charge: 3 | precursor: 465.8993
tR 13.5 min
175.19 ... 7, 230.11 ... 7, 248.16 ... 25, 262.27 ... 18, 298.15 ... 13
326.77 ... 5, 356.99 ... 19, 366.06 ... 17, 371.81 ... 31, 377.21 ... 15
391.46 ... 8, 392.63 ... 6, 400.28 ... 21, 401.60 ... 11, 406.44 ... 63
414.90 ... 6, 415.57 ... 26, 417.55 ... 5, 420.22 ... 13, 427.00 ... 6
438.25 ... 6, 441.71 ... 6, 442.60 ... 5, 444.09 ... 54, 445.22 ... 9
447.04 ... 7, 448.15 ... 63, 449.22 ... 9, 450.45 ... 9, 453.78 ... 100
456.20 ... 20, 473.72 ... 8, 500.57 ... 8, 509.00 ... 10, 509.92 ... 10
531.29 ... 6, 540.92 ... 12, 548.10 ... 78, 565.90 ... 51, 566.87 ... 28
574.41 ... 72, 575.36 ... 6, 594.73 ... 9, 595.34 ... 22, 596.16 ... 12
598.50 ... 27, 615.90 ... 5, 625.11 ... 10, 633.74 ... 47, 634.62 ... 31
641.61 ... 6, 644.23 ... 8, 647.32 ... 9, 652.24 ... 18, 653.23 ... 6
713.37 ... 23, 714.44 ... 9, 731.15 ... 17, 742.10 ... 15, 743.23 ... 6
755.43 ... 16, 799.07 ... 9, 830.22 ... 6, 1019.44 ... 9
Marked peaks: y1 = 175.19, y4 = 509.00, y10++ = 548.10, b5 = 531.29, b6 = 644.23, b9++ = 444.09, y9-H2O++ = 473.72
Likeliest peptide: QGDMVLVGSNYGR 0.90
PTMs: none
Formula: C58H94N18O20S
Theoretical neutral mass: 1394.6612 Da
Precursor mass error: +10.6 ppm
Matched intensity: 14%
Backbone bonds with an ion: 5 of 12
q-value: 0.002
Observed mass: 1394.676 Da
Residues whose order the peaks leave open: Q1-D3, M4-V5, V7-S9, N10-G12

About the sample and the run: Digestion protease: trypsin. Mass spectrometer LTQ Orbitrap, fragmentation CID. Fragments were measured at unit resolution, so match them within 0.5 m/z.